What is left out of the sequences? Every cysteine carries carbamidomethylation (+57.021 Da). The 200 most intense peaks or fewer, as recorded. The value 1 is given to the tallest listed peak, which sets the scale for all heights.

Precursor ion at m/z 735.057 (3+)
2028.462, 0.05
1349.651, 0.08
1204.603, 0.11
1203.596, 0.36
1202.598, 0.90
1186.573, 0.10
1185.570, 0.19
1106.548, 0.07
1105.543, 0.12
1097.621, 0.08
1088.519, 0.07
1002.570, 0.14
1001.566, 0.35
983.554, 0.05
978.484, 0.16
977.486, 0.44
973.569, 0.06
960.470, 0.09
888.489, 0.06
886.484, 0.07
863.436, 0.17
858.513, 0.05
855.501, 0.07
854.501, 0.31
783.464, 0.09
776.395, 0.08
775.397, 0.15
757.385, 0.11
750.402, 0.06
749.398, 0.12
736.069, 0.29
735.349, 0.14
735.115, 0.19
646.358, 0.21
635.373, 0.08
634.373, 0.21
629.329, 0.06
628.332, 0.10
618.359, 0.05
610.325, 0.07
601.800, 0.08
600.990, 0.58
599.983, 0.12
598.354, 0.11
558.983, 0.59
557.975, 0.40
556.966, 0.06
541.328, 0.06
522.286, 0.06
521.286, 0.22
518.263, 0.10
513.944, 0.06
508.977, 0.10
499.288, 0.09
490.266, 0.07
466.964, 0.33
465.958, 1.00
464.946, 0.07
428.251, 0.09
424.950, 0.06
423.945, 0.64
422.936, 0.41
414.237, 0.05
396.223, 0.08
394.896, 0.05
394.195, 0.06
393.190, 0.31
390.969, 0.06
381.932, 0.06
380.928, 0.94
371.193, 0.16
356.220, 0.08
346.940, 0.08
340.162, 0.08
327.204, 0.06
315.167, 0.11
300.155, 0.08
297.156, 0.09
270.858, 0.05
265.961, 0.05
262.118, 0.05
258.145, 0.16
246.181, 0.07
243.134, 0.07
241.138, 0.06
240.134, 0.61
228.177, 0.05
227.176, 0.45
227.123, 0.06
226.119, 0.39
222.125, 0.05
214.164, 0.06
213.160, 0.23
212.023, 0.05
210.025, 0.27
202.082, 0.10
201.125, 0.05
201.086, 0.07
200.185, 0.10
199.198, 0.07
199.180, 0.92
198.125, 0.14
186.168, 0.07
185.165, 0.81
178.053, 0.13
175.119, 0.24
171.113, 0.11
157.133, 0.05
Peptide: IIEKGLEAFPQNNDLKSMR (secure)
Modified residues: none
Formula: C96H159N27O30S
Calculated mass: 2202.1467 Da
Bonds covered: 14 of 18
Source protein: Uncharacterized protein (LtaPh_2214500, A0A640KHV4)
Position in protein: 340-358
Species: Leishmania tarentolae
Precursor neutral mass: 2202.149 Da
Stretches of unproven order: K4-G5, L6-E7, S17-M18
Explained peaks:
  175.12 y1
  393.19 y3
  521.29 y4
  634.37 y5
  749.40 y6
  863.44 y7
  977.49 y8
  1105.54 y9
  1202.60 y10
  601.80 y10 2+
  1349.65 y11
  227.18 b2
  356.22 b3
  541.33 b5
  783.46 b7
  854.50 b8
  1001.57 b9
  960.47 y8-NH3
  1088.52 y9-NH3
  1185.57 y10-NH3
  983.55 b9-H2O
  199.18 a2
  973.57 a9
  297.16 internal EKG-H2O
  300.16 internal GLE
  315.17 internal EKG
  340.16 internal PQN
  371.19 internal GLEA
  428.25 internal IEKG
  200.19 a2 iso1
  228.18 b2 iso1
  394.20 y3 iso1
  522.29 y4 iso1
  635.37 y5 iso1
  750.40 y6 iso1
  855.50 b8 iso1
  978.48 y8 iso1
  1002.57 b9 iso1
  1106.55 y9 iso1
  1186.57 y10-NH3 iso1
  1203.60 y10 iso1
  1204.60 y10 iso2

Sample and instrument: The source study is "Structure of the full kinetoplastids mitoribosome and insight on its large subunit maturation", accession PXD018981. Species in the dataset: Leishmania tarentolae and Trypanosoma cruzi cruzi. The enzyme used for digestion was trypsin. Fragmentation was carried out by HCD, with Q Exactive as the instrument.